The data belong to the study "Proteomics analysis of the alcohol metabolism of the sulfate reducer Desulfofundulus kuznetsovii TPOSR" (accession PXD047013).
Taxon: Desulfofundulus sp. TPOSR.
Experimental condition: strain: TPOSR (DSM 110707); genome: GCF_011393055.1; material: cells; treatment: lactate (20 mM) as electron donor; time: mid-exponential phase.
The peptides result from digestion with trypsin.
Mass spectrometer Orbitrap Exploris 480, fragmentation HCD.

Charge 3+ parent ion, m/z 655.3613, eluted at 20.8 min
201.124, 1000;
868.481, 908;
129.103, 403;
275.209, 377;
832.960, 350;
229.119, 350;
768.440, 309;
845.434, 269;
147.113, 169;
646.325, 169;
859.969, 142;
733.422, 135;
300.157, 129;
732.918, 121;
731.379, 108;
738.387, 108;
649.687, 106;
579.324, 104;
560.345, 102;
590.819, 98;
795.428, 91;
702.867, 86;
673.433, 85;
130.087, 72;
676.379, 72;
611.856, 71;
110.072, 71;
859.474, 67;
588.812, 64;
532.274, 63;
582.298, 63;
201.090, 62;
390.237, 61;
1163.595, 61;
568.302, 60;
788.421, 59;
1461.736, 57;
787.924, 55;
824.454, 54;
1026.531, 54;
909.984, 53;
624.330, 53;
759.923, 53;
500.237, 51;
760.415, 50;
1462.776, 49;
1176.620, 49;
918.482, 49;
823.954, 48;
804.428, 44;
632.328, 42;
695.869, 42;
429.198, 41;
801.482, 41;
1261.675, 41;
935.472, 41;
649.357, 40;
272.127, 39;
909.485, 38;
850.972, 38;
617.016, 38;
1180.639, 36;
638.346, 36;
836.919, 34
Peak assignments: y1 = 147.11; y2 = 275.21; y3 = 390.24; y5 = 560.35; y6 = 673.43; y7 = 801.48; y10(2+) = 611.86; y11(2+) = 676.38; y12(2+) = 732.92; y13(2+) = 768.44; y14(2+) = 832.96; y15(2+) = 868.48; y15(3+) = 579.32; y16(3+) = 617.02; b2 = 229.12; b3 = 300.16; b4 = 429.20; b5 = 500.24; b9 = 1026.53; b10 = 1163.60; b10(2+) = 582.30; b11(2+) = 646.33; b12(2+) = 702.87; b13(2+) = 738.39; b14(2+) = 787.92; b15(2+) = 845.43; b16(2+) = 909.49; y1-H2O = 129.10; y1-NH3 = 130.09; y13-NH3(2+) = 759.92; y14-H2O(2+) = 823.95; y14-NH3(2+) = 824.45; y15-H2O(2+) = 859.47; y15-NH3(2+) = 859.97; b15-NH3(2+) = 836.92; a2 = 201.12; precursor-H2O(3+) = 649.36; precursor-NH3(3+) = 649.69; internal-AEA = 272.13; immonium H = 110.07; y12(2+) iso1 = 733.42; b14(2+) iso1 = 788.42; b16(2+) iso1 = 909.98
Hits: {"DIAEALERQHQIAVDKK": "almost certain, 99%"}
Modified residues: none
Elemental formula: C84H142N26O28
Explained intensity: 85%
Bond coverage: 15 of 16
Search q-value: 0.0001
Protein match: Large ribosomal subunit protein bL9 (rplI, A0A1M6D412)
Location: 97-113
Precursor neutral mass: 1963.062 Da
Residues the ladder does not order: R8-Q9